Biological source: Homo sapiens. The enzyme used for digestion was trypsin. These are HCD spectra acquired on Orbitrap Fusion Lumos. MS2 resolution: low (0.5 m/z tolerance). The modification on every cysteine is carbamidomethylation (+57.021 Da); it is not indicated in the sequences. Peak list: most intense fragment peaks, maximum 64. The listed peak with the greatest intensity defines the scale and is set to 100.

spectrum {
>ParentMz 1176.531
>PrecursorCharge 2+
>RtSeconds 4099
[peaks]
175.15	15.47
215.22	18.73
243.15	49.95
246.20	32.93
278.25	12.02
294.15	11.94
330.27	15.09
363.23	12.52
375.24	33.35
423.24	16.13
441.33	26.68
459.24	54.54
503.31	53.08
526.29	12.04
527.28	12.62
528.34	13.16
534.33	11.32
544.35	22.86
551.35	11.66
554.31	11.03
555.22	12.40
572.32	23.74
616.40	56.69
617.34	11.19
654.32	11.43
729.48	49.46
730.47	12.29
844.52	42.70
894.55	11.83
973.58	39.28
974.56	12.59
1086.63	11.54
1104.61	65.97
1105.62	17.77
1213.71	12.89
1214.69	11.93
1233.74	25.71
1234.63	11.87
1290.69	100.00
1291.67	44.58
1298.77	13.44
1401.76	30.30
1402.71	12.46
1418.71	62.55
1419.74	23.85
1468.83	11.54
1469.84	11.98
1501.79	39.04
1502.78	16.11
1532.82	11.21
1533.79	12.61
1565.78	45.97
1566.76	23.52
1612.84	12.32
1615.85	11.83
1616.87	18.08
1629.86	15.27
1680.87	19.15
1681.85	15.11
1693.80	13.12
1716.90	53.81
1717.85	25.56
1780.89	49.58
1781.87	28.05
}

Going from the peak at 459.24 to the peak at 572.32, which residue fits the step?
For a gap of 113.08, the match is leucine or isoleucine (L/I), with residue mass 113.08.

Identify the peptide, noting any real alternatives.
  LETDISQM[+15.9949]QGEMEDILQEAR, 90%

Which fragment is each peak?
y1 (175.15), a2 (215.22), b2 (243.15), y2 (246.20), y3 (375.24), b4-H2O (441.33), b4 (459.24), y4 (503.31), a5 (544.35), b5-H2O (554.31), b5 (572.32), y5 (616.40), y5 M+1 (617.34), y6 (729.48), y6 M+1 (730.47), y7 (844.52), y8 (973.58), y8 M+1 (974.56), y9-H2O (1086.63), y9 (1104.61), y9 M+1 (1105.62), y10 (1233.74), y10 M+1 (1234.63), y11 (1290.69), y11 M+1 (1291.67), y12 (1418.71), y12 M+1 (1419.74), y13 (1565.78), y13 M+1 (1566.76), y14 (1693.80), y15 (1780.89), y15 M+1 (1781.87)

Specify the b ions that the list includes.
b2, b4 and b5.

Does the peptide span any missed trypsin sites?
No missed sites.

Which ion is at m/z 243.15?
At m/z 243.15 the ion is b2, which denotes the first 2 residues (LE), charge 1+.